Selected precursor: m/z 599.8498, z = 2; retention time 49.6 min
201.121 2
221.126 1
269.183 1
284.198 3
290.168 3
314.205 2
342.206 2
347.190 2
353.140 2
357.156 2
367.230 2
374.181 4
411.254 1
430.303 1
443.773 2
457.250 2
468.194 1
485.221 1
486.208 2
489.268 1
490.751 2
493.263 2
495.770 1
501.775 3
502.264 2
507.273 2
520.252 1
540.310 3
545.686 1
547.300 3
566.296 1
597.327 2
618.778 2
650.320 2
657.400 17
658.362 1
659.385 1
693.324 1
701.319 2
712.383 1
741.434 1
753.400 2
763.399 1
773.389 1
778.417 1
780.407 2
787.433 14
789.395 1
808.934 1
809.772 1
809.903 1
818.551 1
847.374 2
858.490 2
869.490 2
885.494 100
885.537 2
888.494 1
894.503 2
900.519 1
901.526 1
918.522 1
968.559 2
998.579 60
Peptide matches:
#1 SILPMQQLLR: 0.80
#2 something else: 0.20
Precursor neutral mass: 1197.685 Da
Peak identities:
- b2, 201.121
- b3, 314.205
- internal PMQ, 357.156
- b4, 411.254
- y5, 657.400
- b7-H2O, 780.407
- y7, 885.494
- y8, 998.579

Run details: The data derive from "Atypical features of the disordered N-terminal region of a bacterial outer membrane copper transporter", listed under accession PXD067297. The analysed material came from Caulobacter vibrioides NA1000. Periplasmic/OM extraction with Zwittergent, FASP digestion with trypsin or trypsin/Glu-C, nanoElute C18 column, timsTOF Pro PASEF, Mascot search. Sample details: strain: NA1000; medium: PYE. Peptides were generated by digestion with trypsin. Spectra from timsTOF Pro.